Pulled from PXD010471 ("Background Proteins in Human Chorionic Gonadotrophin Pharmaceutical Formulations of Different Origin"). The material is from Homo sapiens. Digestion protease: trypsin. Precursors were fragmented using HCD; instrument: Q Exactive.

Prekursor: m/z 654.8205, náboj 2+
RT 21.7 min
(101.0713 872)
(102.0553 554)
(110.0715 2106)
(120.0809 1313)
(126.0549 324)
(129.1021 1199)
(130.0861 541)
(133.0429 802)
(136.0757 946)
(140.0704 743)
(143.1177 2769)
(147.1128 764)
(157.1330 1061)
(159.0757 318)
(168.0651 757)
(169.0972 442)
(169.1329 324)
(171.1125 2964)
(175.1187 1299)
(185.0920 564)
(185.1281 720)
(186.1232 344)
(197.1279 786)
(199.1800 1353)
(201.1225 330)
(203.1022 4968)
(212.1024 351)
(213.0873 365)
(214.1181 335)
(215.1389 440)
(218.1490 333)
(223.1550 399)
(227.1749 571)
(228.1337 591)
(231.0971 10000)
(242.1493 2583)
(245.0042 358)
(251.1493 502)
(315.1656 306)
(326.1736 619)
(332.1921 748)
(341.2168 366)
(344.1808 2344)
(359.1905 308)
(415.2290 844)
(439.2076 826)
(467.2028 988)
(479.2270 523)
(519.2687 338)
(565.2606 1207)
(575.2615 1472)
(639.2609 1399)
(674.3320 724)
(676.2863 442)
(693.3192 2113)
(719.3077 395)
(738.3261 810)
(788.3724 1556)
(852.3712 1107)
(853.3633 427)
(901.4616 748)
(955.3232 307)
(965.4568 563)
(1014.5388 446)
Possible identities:
1) TELLNVC(+57.02)M(+15.99)NAK (99%)
Modifications: carbamidomethylation on C7 and oxidation on M8 | Chemical formula: C53H93N15O19S2 | Share of listed intensity explained: 50% | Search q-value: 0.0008 | Organism: Homo sapiens | Precursor neutral mass: 1307.626 Da
Fragment assignments: b2 at 231.0971, a2 at 203.1022, b3 at 344.1808, y7-CH4SO at 788.3724, y5-CH4SO at 575.2615, y5 at 639.2609, y1-H2O at 129.1021, y7 at 852.3712, y4-CH4SO at 415.2290, y6 at 738.3261, Imm-C(cam) at 133.0429, y1 at 147.1128, y3 at 332.1921, y6-CH4SO at 674.3320, b3-H2O at 326.1736, y8 at 965.4568, Imm-E at 102.0553, y1-NH3 at 130.0861, y4 at 479.2270, y9-CH4SO at 1014.5388, LLN internal at 341.2168, b2-H2O at 213.0873, y2 at 218.1490, y2-NH3 at 201.1225, y3-NH3 at 315.1656